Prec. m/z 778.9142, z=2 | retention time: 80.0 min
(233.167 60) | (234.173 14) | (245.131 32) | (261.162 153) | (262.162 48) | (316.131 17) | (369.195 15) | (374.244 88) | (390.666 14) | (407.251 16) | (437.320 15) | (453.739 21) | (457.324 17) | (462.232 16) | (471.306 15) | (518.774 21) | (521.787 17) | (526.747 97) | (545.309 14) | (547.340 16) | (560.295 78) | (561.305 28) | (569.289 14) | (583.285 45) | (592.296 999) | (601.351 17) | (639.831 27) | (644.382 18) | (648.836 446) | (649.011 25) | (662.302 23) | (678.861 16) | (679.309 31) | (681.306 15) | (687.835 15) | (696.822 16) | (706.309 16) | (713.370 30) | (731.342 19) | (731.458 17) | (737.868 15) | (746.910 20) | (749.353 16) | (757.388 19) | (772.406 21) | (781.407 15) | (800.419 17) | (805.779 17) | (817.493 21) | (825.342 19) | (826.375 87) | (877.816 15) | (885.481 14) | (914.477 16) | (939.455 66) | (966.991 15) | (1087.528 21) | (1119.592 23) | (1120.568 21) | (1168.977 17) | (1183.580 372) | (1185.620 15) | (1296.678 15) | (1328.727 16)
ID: FLLPFIFRDM[+15.9949]EL, 0.99
Modified residues: oxidation on M10; Elemental formula: C76H113N15O18S; Calculated mass: 1555.8109 Da; Mass error: +1.9 ppm; Explained intensity: 74%; Bonds covered: 8 of 11; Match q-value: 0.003; Protein match: Anion exchange protein (SLC4A1, Q9XSW5); Location: 891-902; Measured neutral mass: 1555.814 Da; Termini: one end was not made by the enzyme
Labelled peaks: a2 233.167, a2 isotope 234.173, b2 261.162, b3 374.244, b4 471.306, y9-CH4SO^2+ 560.295, y9-H2O^2+ 583.285, y9^2+ 592.296, b10-H2O^2+ 639.831, b10^2+ 648.836, y5 679.309, b11^2+ 713.370, b6 731.458, p-CH4SO^2+ 746.910, y6 826.375, y7 939.455, y9-CH4SO 1119.592, y9 1183.580, b10 1296.678

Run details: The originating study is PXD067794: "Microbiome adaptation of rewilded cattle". The origin of the sample is Bos taurus. Recorded for this sample: material: feces; setting: rewilded free-ranging herd, forest and coastal foraging; extract: microbial cell protein, in-gel tryptic digest. Cleavage enzyme: trypsin. Mass spectrometer used: timsTOF Pro.